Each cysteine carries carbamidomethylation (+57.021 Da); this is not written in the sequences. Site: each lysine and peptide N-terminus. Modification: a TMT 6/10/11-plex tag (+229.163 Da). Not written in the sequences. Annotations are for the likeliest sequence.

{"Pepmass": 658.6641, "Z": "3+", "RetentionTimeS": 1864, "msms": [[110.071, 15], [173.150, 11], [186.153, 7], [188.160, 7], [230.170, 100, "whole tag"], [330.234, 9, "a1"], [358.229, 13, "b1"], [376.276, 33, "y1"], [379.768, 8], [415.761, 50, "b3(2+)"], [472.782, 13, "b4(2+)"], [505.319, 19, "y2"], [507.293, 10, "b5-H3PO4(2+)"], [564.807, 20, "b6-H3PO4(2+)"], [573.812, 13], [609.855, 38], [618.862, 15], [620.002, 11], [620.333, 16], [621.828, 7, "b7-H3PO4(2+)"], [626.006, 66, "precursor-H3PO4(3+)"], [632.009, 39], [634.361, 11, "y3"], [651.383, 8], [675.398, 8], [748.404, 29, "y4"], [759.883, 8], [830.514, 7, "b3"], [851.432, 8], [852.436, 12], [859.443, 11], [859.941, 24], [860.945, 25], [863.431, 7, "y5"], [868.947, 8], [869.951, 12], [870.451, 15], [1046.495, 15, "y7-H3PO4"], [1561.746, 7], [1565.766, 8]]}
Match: QKDNS[Phospho]DNEEK (prob. 99%)
Elemental formula: C70[13C]12H136N18[15N]3O32P
Calculated mass: 1972.9712 Da
Error: -0.3 ppm
Matched intensity: 55%
Bonds covered: 8 of 9
From protein: peptidylprolyl isomerase (PF3D7_1212400, Q8I5S8)
Protein's organism: Plasmodium falciparum
Neutral mass: 1972.970 Da

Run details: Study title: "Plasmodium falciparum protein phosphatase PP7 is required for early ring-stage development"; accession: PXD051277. Organism of origin: Plasmodium falciparum 3D7. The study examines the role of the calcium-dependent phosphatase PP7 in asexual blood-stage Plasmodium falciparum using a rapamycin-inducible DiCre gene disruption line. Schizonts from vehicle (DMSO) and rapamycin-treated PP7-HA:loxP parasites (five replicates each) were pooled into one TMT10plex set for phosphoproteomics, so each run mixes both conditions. Sample conditions: strain: 3D7 DiCre PP7-HA:loxP; material: schizonts (saponin-lysed parasite pellet); medium: RPMI 1640 with Albumax II in human erythrocytes; extract: SMOAC phosphopeptide enrichment, basic reversed-phase fractionation; tmt channels: vehicle (DMSO) vs rapamycin-induced PP7 disruption, 5 each; fraction: fraction 4. Digestion was done with trypsin. Fragment spectra were generated by HCD and measured on Orbitrap Eclipse.